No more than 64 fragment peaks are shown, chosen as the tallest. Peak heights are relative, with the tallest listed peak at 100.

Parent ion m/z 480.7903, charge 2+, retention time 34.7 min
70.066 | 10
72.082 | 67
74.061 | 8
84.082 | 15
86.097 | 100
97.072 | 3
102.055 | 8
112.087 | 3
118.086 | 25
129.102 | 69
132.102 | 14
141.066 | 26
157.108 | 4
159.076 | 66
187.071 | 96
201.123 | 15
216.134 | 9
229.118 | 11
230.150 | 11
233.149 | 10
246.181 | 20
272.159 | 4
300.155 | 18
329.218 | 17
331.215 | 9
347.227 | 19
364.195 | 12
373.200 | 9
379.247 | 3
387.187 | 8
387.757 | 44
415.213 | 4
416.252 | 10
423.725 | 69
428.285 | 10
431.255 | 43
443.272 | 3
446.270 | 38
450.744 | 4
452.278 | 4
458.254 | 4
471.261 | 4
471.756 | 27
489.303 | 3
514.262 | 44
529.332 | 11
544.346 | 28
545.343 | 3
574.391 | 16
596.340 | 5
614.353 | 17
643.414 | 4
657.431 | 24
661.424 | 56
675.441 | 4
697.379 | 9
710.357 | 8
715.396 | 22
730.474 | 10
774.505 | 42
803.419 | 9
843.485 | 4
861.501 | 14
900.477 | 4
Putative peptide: GELSKVTKV
Probability correct: 99%
Modified residues: none
Calculated monoisotopic mass: 959.5651 Da
Precursor mass error: +0.9 ppm
Explained intensity: 59%
Bond coverage: 7 of 8
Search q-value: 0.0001
Taxon: Homo sapiens
Neutral mass: 959.566 Da
Ion assignments:
86.097 immonium L/I
187.071 b2
72.082 immonium V
159.076 a2
661.424 y6
387.757 y7++
774.505 y7
118.086 y1
715.396 b7
246.181 y2
347.227 y3
300.155 b3
614.353 b6
329.218 y3-H2O
574.391 y5
201.123 LS internal
84.082 immonium K-NH3
230.150 TK internal
416.252 SKVT internal
428.285 y4-H2O
216.134 SK internal
331.215 y6++
697.379 b7-H2O
74.061 immonium T
102.055 immonium E
387.187 b4
596.340 b6-H2O
843.485 b8
643.414 y6-H2O
272.159 a3
452.278 y8++
443.272 y8-H2O++
379.247 y7-NH3++

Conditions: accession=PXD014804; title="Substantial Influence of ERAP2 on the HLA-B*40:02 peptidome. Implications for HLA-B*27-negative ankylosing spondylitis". Sample from Homo sapiens. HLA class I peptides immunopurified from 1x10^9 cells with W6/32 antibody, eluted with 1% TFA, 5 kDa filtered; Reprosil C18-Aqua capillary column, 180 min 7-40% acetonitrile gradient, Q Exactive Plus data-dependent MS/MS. Sample conditions: strain: HMy2.C1R transfected with HLA-B*40:02; material: B lymphoblastoid cells; extract: HLA class I-bound peptides (W6/32 immunoaffinity, acid elution). Take into account that no protease digestion was applied to these peptides. For these spectra the fragmentation method was HCD.